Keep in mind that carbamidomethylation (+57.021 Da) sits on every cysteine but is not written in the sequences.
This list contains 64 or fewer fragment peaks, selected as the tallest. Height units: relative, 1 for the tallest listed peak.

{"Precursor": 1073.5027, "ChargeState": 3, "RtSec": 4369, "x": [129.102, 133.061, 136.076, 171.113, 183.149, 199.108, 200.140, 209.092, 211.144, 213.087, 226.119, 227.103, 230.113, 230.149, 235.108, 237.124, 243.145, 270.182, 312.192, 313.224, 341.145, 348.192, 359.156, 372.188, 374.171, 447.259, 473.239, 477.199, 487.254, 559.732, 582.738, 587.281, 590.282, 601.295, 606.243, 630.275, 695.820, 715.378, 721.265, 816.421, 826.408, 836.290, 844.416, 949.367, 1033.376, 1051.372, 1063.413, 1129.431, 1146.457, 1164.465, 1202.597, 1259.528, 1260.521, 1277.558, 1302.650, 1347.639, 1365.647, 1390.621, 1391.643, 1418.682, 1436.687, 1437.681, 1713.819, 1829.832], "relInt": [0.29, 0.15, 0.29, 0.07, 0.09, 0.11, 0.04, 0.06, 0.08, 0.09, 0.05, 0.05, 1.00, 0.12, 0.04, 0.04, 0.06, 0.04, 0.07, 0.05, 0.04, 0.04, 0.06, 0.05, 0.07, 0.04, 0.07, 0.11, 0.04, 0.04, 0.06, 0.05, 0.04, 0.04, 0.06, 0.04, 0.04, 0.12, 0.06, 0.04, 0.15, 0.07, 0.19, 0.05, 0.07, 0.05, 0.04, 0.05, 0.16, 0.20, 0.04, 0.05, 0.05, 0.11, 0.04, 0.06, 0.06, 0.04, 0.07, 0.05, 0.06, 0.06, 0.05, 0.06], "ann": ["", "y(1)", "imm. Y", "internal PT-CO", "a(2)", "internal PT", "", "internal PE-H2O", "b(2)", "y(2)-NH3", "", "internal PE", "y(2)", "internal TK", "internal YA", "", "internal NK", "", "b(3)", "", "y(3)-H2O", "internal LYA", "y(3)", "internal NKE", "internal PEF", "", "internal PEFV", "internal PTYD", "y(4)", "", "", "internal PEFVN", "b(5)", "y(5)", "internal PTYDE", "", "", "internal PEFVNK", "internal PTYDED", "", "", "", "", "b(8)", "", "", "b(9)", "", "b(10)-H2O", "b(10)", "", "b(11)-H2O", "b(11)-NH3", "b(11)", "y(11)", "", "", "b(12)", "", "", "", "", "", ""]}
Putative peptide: IPTYDEDDNTILYAYETKPEFVNKEPN
Estimated probability: 0.95
Alternative assignments: none
PTMs: none; Chemical formula: C145H212N32O51; Precursor error: -3.6 ppm; Matched intensity: 67%; Bond coverage: 14 of 26; Taxon: Homo sapiens; Stretches of unproven order: I1-P2, Y4-D5, E6-D8, Y13-E16, T17-V22

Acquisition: Sample from Homo sapiens. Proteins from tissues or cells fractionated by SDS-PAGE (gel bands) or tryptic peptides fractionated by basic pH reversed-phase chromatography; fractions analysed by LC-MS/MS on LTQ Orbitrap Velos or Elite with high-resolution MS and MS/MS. The sample: clinical group: histologically normal; time: adult; material: testis; extract: basic reversed-phase peptide fractionation; method: basic reversed-phase fractionation, LTQ Orbitrap Elite; fraction: 05. For these spectra the fragmentation method was HCD.